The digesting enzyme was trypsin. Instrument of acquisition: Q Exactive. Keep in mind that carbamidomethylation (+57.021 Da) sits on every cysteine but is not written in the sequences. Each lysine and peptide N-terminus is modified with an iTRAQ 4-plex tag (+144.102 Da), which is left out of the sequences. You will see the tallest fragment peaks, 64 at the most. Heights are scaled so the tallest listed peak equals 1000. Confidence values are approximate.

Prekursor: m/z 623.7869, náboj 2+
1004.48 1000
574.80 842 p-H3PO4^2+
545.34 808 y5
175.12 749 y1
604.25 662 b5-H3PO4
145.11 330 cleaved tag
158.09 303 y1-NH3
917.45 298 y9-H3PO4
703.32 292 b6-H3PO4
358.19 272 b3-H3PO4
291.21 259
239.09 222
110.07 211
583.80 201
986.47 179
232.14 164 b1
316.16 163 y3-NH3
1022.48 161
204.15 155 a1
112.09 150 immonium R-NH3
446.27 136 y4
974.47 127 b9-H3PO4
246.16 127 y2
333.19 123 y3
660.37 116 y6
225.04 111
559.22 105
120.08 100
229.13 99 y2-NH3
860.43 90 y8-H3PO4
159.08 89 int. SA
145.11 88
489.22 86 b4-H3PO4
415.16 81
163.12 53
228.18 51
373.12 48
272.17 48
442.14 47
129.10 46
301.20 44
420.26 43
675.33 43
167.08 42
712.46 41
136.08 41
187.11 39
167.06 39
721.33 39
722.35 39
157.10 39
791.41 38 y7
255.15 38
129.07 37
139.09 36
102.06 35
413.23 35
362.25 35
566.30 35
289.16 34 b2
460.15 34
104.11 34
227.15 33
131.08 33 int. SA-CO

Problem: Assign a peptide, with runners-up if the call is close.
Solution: SGS[Phospho]MDVISAR, probability 99%

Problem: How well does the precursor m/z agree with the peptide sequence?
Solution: Taking 623.7846 as the calculated m/z, the error equals +3.7 ppm.

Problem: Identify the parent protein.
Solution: Protein Shroom3 (Shroom3, Q9QXN0), residues 283 to 292.